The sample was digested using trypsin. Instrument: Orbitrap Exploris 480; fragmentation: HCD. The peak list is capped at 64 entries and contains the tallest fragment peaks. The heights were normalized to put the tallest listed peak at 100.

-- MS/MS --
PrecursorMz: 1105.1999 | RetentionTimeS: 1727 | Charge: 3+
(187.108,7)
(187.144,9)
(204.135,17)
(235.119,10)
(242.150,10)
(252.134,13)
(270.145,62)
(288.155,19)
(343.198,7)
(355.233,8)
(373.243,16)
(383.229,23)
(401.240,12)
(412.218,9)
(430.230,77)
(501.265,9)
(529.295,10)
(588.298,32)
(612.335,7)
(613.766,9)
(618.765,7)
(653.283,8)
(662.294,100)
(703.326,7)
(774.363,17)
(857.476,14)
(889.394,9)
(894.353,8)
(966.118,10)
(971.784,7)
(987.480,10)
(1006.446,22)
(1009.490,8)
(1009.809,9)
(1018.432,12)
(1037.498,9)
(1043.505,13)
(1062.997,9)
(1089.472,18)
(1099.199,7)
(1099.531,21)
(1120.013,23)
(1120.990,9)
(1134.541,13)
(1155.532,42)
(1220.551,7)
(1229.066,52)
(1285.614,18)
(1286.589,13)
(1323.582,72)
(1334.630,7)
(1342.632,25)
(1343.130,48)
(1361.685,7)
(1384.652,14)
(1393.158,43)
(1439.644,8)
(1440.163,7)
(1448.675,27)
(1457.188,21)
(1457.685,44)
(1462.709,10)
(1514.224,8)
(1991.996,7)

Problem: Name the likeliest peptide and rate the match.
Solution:
1. VSTIQTNLFANISQEKTDPHAEDADSAPEGK (99%)

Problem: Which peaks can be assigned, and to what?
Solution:
* 187.108 = b2
* 204.135 = y2
* 235.119 = PH internal
* 242.150 = IQ internal
* 270.145 = b3-H2O
* 288.155 = b3
* 343.198 = TIQ internal
* 373.243 = a4
* 383.229 = b4-H2O
* 401.240 = b4
* 412.218 = y4-H2O
* 430.230 = y4
* 501.265 = y5
* 529.295 = b5
* 588.298 = y6
* 612.335 = b6-H2O
* 613.766 = y12(2+)
* 653.283 = y13-H2O(2+)
* 662.294 = y13(2+)
* 703.326 = y7
* 774.363 = y8
* 857.476 = b8
* 889.394 = y9
* 1006.446 = y19(2+)
* 1009.490 = y28(3+)
* 1018.432 = y10
* 1062.997 = y20(2+)
* 1089.472 = y11
* 1099.199 = parent-H2O(3+)
* 1099.531 = parent-NH3(3+)
* 1120.013 = y21(2+)
* 1155.532 = y22(2+)
* 1220.551 = y23-NH3(2+)
* 1229.066 = y23(2+)
* 1285.614 = y24(2+)
* 1323.582 = y13
* 1342.632 = y25(2+)
* 1343.130 = y25(2+) isotope
* 1384.652 = y26-NH3(2+)
* 1393.158 = y26(2+)
* 1448.675 = y27-NH3(2+)
* 1457.188 = y27(2+)
* 1457.685 = y27(2+) isotope